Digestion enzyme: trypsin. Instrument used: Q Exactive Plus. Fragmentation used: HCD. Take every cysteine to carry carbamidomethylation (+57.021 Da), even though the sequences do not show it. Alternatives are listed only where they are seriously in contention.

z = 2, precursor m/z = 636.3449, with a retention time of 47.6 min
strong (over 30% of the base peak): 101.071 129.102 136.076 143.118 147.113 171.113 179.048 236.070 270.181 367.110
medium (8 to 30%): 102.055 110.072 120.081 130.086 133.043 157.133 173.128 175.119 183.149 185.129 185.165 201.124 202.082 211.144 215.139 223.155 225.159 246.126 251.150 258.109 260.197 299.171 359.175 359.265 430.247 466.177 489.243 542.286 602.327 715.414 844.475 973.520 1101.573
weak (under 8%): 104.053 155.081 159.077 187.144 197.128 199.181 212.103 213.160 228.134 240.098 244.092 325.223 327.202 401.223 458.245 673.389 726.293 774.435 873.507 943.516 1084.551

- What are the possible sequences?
  - AVQEDEQLVIK (secure)

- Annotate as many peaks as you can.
  y1 +K 147.113 | y2 +I 260.197 | y3 +V 359.265 | y7 844.475 | y8 +E 973.520 | y9 +Q 1101.573 | b2 +AV 171.113 | b3 +Q 299.171 | y1-H2O 129.102 | y1-NH3 130.086 | y9-NH3 1084.551 | y9-H2O(2+) 542.286 | a2 143.118 | Imm-Q 101.071 | Imm-E 102.055

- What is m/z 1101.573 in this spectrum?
  You are looking at y9 at m/z 1101.573, which corresponds to the last 9 residues (QEDEQLVIK), charge 1+.

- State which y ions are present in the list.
  y1, y2, y3, y7, y8 and y9.

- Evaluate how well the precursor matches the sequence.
  From the calculated m/z, 636.3457, an error of -1.3 ppm follows.